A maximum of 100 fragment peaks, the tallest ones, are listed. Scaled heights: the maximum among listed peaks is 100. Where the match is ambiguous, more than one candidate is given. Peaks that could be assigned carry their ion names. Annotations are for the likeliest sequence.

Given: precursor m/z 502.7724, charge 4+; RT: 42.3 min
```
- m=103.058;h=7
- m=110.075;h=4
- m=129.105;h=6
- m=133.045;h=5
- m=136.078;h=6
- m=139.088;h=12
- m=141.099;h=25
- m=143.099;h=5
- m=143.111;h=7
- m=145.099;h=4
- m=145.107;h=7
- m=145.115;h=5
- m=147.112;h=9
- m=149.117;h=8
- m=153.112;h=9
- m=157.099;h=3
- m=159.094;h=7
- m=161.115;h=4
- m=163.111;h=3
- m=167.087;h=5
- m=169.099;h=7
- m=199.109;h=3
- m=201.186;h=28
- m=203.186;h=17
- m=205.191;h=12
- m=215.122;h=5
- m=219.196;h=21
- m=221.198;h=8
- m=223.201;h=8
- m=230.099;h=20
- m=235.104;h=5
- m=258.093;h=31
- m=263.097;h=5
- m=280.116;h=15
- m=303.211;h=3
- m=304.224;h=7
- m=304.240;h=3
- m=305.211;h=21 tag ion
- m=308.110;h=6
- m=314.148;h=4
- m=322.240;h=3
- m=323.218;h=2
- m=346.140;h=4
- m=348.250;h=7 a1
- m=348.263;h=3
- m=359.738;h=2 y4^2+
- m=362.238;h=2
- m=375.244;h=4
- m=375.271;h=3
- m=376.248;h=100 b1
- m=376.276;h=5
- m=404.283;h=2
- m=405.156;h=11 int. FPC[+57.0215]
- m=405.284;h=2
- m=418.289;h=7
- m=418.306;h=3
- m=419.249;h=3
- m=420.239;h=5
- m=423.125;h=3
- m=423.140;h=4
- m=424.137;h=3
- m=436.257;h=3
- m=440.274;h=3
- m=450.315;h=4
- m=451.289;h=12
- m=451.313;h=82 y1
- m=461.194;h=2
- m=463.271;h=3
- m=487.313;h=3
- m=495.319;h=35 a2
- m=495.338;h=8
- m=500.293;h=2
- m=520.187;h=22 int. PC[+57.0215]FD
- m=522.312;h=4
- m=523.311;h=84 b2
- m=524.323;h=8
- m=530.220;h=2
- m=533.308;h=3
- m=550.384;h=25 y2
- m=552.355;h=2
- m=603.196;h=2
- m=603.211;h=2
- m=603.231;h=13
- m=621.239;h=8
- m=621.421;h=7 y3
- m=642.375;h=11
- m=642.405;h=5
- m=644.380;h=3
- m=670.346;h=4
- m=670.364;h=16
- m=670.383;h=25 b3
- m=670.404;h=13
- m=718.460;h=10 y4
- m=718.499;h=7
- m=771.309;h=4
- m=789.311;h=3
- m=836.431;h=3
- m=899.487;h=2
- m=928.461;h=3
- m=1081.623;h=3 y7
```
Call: [+304.2054]-AFFPC[+57.0215]FDTPAVK[+304.2054], 99%
Mods: an iTRAQ 8-plex tag on the N-terminus, carbamidomethylation on C5 and an iTRAQ 8-plex tag on K12; Calculated monoisotopic mass: 2007.0749 Da; Error: -7.2 ppm; Share of listed intensity explained: 43%; Backbone bonds with an ion: 8 of 11; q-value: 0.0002; Residues whose order the peaks leave open: P4-C5, F6-T8

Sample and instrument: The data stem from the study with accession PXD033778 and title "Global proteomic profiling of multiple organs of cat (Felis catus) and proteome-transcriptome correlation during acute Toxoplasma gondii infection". The analysed material came from Felis catus. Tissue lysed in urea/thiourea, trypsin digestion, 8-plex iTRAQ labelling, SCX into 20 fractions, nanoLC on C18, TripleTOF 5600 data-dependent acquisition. Experimental condition: time: 7 days post-infection. The proteins underwent trypsin digestion. Acquisition instrument: TripleTOF 5600.